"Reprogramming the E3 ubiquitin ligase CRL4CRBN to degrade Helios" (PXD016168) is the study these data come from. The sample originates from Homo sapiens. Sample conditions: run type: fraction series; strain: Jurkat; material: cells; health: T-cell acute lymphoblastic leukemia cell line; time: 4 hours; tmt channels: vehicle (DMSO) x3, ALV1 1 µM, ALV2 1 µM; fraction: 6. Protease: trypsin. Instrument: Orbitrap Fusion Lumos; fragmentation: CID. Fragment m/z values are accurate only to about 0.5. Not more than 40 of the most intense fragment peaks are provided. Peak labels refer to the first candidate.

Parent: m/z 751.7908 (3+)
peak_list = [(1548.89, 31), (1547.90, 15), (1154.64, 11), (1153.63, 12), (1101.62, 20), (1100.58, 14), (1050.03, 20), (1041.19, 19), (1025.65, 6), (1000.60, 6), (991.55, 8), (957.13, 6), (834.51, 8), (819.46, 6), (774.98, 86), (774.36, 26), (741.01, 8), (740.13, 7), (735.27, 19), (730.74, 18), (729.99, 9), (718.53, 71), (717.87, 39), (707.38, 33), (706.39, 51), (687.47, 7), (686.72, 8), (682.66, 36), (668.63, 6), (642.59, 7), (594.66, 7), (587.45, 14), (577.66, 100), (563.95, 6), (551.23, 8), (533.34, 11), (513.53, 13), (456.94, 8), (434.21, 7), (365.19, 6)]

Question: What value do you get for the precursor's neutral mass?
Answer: (m/z − 1.00728) × 3 = 2252.351 Da.

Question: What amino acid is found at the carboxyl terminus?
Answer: Histidine, symbol H.

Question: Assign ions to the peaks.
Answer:
b(4) 2+	456.94
b(5) 2+	513.53
y(11) 2+	551.23
b(6) 2+	577.66
b(1)	587.45
b(8) 2+	682.66
y(7)	706.39
b(9) 2+	717.87
b(10) 2+	774.98
y(8)	819.46
b(15) 2+	1000.60
b(5)	1025.65
b(16) 2+	1050.03
y(11)	1100.58
b(6)	1153.63
b(6) isotope	1154.64
b(10)	1547.90

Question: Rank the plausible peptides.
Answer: [TMT6plex]-K[TMT6plex]PPMLQPLALPPGLSVH
P(correct): 0.99

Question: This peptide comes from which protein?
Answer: Phosphoribosylformylglycinamidine synthase (PFAS, O15067), residues 646 to 662.

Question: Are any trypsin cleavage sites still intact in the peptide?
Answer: Count: 0.

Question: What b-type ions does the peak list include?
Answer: b1, b4, b5, b6, b8, b9, b10, b15 and b16.